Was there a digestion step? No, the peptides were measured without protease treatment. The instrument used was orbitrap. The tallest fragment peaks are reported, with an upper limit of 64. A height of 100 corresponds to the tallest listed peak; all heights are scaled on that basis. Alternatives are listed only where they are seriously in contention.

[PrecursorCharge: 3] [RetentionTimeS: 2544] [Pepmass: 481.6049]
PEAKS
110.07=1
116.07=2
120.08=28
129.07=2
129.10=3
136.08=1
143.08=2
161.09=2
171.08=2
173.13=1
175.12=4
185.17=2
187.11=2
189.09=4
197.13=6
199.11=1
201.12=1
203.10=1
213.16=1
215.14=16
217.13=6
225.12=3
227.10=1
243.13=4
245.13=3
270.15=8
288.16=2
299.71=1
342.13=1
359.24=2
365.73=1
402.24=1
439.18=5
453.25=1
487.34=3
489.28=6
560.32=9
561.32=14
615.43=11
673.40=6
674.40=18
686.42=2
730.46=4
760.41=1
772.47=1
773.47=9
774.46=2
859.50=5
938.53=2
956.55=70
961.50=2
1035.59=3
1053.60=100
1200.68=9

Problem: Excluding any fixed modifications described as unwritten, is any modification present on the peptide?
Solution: Nope.

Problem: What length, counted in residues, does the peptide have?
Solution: It contains 12 residues.

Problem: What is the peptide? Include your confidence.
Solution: EIFPPEDKKAIR, probability 99%

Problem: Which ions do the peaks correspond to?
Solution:
1053.60 y9
956.55 y8
120.08 F immonium
215.14 a2
615.43 y5
1200.68 y10
217.13 int FP-CO
439.18 int PPED
859.50 y7
175.12 y1
243.13 b2
730.46 y6
1035.59 y9-H2O
245.13 int FP
487.34 y4
225.12 b2-H2O
359.24 y3
938.53 y8-H2O
227.10 int PE
365.73 y6++
299.71 y5-NH3++
199.11 int PE-CO
342.13 int PED

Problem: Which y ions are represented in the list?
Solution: y1, y3, y4, y5, y6, y7, y8, y9 and y10.

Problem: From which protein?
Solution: NADH dehydrogenase [ubiquinone] 1 alpha subcomplex assembly factor 4 (NDUFAF4, Q9P032), residues 162 to 173.

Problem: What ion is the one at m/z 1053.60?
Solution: m/z 1053.60, ion y9, the last 9 residues (PPEDKKAIR), charge 1+.